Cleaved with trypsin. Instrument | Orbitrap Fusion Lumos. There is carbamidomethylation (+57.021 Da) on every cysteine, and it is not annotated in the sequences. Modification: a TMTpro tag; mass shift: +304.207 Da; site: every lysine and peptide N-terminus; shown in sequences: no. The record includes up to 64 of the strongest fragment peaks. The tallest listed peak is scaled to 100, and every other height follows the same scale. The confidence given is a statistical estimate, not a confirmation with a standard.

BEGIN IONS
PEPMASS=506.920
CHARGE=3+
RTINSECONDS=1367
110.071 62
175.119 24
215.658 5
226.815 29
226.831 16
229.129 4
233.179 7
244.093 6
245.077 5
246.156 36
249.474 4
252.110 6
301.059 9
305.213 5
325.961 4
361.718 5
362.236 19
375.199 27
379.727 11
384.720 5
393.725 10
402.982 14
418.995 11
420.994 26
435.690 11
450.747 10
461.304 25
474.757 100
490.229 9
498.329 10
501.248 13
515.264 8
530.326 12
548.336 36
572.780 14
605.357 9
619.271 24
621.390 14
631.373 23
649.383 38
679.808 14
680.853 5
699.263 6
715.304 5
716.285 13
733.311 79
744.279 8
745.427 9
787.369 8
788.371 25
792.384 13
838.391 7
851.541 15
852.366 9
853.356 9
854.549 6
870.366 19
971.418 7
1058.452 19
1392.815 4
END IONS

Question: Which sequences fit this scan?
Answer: GVSTHNEDEAR - 99%

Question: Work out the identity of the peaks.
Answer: 733.311 y6 | 110.071 imm H | 649.383 b4 | 548.336 b3 | 246.156 y2 | 375.199 y3 | 461.304 b2 | 619.271 y5 | 175.119 y1 | 631.373 b4-H2O | 870.366 y7 | 362.236 b1 | 1058.452 y9 | 572.780 b8++ | 621.390 a4 | 501.248 p-NH3+++ | 716.285 y6-NH3 | 530.326 b3-H2O | 435.690 y7++ | 450.747 b6++ | 393.725 b5++ | 490.229 y4 | 852.366 y7-H2O | 515.264 b7++ | 971.418 y8 | 244.093 internal NE | 252.110 internal HN | 715.304 y6-H2O | 245.077 internal ED | 384.720 b5-H2O++ | 305.213 whole tag | 229.129 y2-NH3

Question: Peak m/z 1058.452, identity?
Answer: The peak at m/z 1058.452 is y9: the last 9 residues (STHNEDEAR), charge 1+.

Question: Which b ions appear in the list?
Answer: b1, b2, b3, b4, b5, b6, b7 and b8.